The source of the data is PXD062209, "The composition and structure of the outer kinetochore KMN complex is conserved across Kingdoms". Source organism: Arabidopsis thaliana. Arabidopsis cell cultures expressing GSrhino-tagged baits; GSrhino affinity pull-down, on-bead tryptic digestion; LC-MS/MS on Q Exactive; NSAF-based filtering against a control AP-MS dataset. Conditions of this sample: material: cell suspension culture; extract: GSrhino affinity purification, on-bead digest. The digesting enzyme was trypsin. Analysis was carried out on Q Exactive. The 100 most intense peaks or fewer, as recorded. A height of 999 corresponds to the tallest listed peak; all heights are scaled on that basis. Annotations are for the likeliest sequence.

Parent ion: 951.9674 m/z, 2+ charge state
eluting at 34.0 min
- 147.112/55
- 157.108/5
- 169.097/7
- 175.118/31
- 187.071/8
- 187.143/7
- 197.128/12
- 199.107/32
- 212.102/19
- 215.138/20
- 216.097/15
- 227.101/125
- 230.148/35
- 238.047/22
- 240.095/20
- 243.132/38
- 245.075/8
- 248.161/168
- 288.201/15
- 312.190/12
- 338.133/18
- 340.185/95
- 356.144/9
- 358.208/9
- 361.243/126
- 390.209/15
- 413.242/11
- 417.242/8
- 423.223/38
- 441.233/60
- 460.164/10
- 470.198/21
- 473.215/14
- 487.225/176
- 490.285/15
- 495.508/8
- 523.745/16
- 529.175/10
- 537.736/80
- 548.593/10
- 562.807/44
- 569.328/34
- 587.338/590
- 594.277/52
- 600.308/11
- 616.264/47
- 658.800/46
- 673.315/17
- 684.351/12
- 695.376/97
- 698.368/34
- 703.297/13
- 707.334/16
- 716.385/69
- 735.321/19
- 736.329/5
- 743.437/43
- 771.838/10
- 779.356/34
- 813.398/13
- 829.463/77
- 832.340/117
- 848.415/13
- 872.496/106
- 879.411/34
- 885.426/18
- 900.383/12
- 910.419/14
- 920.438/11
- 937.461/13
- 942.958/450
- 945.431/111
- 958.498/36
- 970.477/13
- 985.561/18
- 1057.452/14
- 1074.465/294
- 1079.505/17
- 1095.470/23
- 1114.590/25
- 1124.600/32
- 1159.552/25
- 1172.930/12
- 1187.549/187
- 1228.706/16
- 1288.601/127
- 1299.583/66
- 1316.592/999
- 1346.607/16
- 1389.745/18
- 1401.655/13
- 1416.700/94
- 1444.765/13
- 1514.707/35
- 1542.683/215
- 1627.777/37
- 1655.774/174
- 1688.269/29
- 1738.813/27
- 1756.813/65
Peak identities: y_1 +K 147.112, y_2 +T 248.161, y_3 +L 361.243, y_4 +E 490.285, y_5 +P 587.338, y_6 +E 716.385, y_7 +L 829.463, y_8 +E 958.498, y_12 1416.700, b_4 487.225, b_5 +E 616.264, b_6 +S 703.297, b_7 +E 832.340, b_8 +L 945.431, b_8^2 473.215, b_9 +E 1074.465, b_9^2 537.736, b_10 +L 1187.549, b_10^2 594.277, b_11 +E 1316.592, b_11^2 658.800, b_13 +PE 1542.683, b_14 +L 1655.774, b_15 +T 1756.813, y_2-H2O 230.148, y_5-H2O 569.328, y_6-H2O 698.368, y_13-NH3 1514.707, b_4-NH3 470.198, b_15-H2O 1738.813, a_10 1159.552, a_11 1288.601, a_14 1627.777, prec-H2O^2 942.958, internal-LT-CO 187.143, internal-LT-H2O 197.128, internal-EP-CO 199.107, internal-LT 215.138, internal-SQ 216.097, internal-EP 227.101, internal-EL 243.132, internal-DE 245.075, internal-EPE-H2O 338.133, internal-LEP 340.185, internal-EPE 356.144, internal-PELT 441.233, internal-SQDE 460.164
First choice: RSQDESELELEPELTK [99%]
Chemical formula: C79H131N21O33
Theoretical neutral mass: 1901.9218 Da
Mass error: -0.8 ppm
Bonds covered: 12 of 15